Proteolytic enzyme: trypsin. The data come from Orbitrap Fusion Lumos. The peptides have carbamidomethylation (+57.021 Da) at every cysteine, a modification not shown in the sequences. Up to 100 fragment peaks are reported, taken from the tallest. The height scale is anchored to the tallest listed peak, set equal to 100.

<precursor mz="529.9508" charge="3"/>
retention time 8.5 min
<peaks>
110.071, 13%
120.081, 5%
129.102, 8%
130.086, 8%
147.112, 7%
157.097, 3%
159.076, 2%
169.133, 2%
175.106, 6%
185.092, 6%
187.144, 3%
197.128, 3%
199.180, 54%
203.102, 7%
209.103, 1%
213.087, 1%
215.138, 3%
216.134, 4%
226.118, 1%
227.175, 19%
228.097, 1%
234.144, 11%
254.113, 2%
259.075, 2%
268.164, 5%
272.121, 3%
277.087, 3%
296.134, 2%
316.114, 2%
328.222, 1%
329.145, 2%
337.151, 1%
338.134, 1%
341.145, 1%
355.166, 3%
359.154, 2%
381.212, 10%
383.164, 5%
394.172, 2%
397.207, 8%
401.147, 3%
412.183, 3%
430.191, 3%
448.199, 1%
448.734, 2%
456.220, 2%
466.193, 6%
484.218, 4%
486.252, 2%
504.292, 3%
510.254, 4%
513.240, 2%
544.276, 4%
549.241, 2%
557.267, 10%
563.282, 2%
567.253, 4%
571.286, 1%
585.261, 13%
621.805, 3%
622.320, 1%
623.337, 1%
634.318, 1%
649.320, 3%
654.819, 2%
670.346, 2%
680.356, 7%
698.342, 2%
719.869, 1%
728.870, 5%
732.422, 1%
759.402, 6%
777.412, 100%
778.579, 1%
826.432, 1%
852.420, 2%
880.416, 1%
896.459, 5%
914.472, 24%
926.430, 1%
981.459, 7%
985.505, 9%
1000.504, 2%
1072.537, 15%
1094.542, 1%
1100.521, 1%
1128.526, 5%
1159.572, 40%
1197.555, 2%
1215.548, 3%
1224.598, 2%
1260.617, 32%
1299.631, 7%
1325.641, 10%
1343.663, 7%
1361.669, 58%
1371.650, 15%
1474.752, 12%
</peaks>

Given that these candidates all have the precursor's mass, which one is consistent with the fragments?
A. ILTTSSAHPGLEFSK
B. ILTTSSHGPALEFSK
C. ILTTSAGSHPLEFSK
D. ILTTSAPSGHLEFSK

Candidate A. The b and y ion matches total 16 for A, 13 for B, 12 for C and 12 for D.

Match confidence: near certain
Labelled peaks: imm(H) 110.071 | imm(F) 120.081 | y1-H2O 129.102 | y1-NH3 130.086 | y1 147.112 | internal SA 159.076 | internal TT-CO 175.106 | internal TT-H2O 185.092 | internal LT-CO 187.144 | internal LT-H2O 197.128 | a2 199.180 | internal TT 203.102 | internal AH 209.103 | internal LT 215.138 | y2-H2O 216.134 | b2 227.175 | y2 234.144 | internal PGL 268.164 | internal SAH 296.134 | b3 328.222 | y3 381.212 | internal SSAH 383.164 | internal PGLE 397.207 | y8-H2O(2+) 448.734 | y4 510.254 | internal PGLEF 544.276 | y11-H2O(2+) 571.286 | y12-H2O(2+) 621.805 | y5 623.337 | y6 680.356 | y14-H2O(2+) 728.870 | y7-H2O 759.402 | y7 777.412 | y8-H2O 896.459 | y8 914.472 | y9 985.505 | y10 1072.537 | y11 1159.572 | y12 1260.617 | y13-H2O 1343.663 | y13 1361.669 | y14 1474.752